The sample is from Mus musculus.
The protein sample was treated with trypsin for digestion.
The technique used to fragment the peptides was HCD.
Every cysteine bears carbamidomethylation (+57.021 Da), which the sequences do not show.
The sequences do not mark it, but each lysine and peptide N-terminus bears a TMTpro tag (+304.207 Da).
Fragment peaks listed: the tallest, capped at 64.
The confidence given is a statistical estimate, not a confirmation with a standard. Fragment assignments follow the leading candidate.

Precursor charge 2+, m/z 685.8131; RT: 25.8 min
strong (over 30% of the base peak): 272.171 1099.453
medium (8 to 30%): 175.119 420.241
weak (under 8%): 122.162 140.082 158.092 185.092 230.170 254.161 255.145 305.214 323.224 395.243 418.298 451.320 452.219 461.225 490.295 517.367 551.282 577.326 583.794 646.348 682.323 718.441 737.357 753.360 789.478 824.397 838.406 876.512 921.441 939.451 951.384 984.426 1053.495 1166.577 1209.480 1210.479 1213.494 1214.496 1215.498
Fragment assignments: 175.119 y1, 272.171 y2, 951.384 y8, 420.241 b1, 551.282 b2, 682.323 b3, 753.360 b4, 824.397 b5, 984.426 b6, 1099.453 b7, 158.092 y1-NH3, 254.161 y2-H2O, 255.145 y2-NH3, 305.214 whole tag
Best candidate: N(deam)MMAACDPR - very high
Molecular formula: C48[13C]7H92N14[15N]2O18S3; Share of listed intensity explained: 77%; Observed mass: 1369.612 Da; Residues the ladder does not order: none